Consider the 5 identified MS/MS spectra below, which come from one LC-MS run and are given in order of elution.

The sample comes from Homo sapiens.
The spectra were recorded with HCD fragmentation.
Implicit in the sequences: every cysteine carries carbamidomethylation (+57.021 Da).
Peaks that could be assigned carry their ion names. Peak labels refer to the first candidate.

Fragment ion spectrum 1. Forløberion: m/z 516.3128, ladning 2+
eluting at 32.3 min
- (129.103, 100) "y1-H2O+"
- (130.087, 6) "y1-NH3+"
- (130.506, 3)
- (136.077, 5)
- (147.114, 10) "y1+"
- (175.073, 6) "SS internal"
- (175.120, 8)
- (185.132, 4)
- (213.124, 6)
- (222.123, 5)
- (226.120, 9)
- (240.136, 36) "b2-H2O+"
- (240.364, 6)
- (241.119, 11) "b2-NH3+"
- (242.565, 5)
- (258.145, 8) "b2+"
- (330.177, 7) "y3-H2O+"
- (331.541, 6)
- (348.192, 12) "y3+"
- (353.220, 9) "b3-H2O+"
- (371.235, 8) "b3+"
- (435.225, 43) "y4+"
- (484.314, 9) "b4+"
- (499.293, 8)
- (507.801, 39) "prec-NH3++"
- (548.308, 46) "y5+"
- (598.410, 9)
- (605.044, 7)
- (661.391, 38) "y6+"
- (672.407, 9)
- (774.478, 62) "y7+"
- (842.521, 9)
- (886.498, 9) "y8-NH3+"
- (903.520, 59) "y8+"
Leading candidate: KELILSSNK, almost certain
PTMs: none | Monoisotopic mass: 1030.6023 Da | Explained intensity: 84%

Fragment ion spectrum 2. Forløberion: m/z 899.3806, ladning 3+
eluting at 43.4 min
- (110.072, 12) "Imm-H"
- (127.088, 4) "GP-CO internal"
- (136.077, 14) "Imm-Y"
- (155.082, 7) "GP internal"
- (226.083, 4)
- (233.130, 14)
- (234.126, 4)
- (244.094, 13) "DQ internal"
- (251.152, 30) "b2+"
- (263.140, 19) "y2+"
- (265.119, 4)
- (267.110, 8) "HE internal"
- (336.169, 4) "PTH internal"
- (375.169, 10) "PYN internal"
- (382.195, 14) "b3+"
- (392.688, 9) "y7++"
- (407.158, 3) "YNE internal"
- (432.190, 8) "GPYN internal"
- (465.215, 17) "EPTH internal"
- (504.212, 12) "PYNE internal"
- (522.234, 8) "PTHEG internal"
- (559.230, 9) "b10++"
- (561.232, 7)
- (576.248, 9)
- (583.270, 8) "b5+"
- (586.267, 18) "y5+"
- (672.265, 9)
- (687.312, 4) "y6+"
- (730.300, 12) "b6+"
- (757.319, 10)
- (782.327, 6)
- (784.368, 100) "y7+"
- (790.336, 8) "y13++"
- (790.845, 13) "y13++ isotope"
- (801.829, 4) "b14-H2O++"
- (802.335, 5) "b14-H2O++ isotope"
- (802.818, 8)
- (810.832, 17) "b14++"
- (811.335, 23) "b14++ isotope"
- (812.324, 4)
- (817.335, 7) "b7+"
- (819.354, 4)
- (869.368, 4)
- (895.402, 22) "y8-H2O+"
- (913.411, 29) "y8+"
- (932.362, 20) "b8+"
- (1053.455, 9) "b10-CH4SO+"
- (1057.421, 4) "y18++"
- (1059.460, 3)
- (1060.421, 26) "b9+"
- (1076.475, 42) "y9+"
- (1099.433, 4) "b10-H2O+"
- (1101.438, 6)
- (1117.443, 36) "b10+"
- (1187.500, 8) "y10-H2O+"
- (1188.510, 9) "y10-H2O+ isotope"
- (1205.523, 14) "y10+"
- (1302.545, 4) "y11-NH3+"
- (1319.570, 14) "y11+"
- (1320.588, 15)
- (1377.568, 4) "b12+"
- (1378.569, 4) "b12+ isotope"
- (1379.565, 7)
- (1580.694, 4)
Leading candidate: LHMSNM[Oxidation]SDQGPYNEYEPTHEGPF, almost certain
PTMs: oxidation on M6 | Monoisotopic mass: 2695.0955 Da | Explained intensity: 85%

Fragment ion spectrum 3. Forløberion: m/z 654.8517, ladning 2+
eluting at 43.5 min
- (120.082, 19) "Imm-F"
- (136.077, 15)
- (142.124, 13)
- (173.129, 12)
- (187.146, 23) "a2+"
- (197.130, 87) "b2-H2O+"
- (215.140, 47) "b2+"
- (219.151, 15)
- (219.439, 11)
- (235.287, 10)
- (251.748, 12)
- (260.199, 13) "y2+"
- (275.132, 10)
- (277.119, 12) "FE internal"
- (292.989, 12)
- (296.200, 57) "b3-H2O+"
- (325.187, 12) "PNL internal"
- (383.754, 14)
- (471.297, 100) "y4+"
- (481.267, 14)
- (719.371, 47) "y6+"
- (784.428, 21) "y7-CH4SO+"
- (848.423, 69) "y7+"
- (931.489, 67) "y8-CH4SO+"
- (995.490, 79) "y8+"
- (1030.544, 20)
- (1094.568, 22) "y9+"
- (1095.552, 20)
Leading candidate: LTVFETM[Oxidation]PNLK, almost certain
PTMs: oxidation on M7 | Monoisotopic mass: 1307.6795 Da | Explained intensity: 79%

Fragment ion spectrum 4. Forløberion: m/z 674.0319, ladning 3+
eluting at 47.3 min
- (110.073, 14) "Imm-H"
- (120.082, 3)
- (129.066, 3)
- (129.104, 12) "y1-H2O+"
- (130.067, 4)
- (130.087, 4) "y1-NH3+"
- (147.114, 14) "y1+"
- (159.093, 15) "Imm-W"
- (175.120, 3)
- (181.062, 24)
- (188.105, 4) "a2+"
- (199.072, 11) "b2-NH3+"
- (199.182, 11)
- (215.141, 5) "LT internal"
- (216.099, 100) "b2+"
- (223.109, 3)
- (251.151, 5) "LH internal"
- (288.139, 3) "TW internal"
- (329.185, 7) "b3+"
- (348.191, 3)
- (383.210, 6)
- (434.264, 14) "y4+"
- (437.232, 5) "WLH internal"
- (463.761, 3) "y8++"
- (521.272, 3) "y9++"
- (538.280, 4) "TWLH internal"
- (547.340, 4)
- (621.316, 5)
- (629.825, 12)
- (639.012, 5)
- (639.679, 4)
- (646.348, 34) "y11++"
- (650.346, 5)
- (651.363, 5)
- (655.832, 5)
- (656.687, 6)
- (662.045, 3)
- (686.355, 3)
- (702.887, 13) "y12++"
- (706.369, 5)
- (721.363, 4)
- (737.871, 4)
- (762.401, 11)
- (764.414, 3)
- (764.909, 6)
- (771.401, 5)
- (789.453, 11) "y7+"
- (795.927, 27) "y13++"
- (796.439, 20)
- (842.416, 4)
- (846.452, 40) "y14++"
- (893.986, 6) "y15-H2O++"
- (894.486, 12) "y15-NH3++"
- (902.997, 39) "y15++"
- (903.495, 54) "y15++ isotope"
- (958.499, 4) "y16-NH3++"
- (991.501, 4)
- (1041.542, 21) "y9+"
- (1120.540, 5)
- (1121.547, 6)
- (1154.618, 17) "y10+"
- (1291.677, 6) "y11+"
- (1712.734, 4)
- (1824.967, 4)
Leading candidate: SQLTWLHLDHNQISTVK, almost certain
PTMs: none | Monoisotopic mass: 2019.0538 Da | Explained intensity: 71%

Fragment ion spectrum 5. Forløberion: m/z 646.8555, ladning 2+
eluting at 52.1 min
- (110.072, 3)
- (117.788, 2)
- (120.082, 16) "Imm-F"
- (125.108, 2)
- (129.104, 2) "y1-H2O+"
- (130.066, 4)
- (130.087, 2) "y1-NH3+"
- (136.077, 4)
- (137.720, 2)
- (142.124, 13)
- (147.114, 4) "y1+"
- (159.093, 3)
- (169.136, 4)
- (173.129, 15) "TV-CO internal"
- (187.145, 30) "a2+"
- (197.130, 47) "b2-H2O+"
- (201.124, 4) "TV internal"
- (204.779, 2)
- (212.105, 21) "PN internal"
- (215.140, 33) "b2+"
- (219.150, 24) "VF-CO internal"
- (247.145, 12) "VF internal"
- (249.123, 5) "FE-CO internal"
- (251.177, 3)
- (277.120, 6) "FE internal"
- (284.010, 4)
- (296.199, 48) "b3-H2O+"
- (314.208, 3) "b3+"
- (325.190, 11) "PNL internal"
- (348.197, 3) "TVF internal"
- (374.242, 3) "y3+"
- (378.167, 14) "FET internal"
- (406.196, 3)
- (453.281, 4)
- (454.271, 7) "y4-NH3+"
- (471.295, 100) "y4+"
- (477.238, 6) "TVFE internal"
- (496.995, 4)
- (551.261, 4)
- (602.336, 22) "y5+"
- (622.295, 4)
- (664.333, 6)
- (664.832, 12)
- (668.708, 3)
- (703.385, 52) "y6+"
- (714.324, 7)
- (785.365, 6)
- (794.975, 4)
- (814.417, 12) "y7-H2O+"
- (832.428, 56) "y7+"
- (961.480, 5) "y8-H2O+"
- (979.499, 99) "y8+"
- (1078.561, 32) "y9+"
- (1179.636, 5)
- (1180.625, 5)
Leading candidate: LTVFETMPNLK, almost certain
PTMs: none | Monoisotopic mass: 1291.6846 Da | Explained intensity: 86%